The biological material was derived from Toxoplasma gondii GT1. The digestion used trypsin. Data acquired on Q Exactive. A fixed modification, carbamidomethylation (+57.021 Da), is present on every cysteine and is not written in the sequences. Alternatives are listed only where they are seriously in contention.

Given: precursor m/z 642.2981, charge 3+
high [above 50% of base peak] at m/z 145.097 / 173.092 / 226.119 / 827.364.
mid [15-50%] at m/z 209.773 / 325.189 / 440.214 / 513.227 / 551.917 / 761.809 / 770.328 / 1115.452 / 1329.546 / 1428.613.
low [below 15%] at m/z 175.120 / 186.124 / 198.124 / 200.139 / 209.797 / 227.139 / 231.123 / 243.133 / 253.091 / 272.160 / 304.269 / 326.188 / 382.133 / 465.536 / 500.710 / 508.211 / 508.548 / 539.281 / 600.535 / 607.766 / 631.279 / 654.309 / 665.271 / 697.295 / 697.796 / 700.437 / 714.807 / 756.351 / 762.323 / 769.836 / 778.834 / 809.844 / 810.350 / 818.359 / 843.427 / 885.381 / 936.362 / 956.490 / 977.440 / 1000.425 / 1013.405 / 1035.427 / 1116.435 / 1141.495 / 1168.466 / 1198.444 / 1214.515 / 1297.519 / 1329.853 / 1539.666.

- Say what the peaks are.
  - b2, 173.092
- y14²⁺, 827.364
- internal PQ, 226.119
- a2, 145.097
- y12, 1428.613
- internal PQVD, 440.214
- internal VPQ, 325.189
- y4, 513.227
- y9, 1115.452
- y11, 1329.546
- y13-NH3²⁺, 770.328
- b3, 272.160
- internal PQ-CO, 198.124
- y12²⁺, 714.807
- y10, 1214.515
- y6, 756.351
- internal HD, 253.091
- y7, 885.381
- internal PQVDVD, 654.309
- internal PQVDV, 539.281
- y13-H2O²⁺, 769.836
- y8²⁺, 500.710
- y14-H2O²⁺, 818.359
- y13²⁺, 778.834
- y13-NH3, 1539.666
- y8, 1000.425
- y10²⁺, 607.766
- y2-H2O, 243.133
- y11²⁺, 665.271
- internal HDE, 382.133

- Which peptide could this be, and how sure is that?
  TAVPQVDVDDEDKHDEL
ID confidence: 0.99
Lower-ranked matches: none close

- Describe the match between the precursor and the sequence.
  +1.4 ppm, based on a calculated m/z of 642.2972.

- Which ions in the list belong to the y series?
  y4, y6, y7, y8, y9, y10, y11, y12, y13 and y14.

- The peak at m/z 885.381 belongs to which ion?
  That's y7 at m/z 885.381, in other words the last 7 residues (EDKHDEL), charge 1+.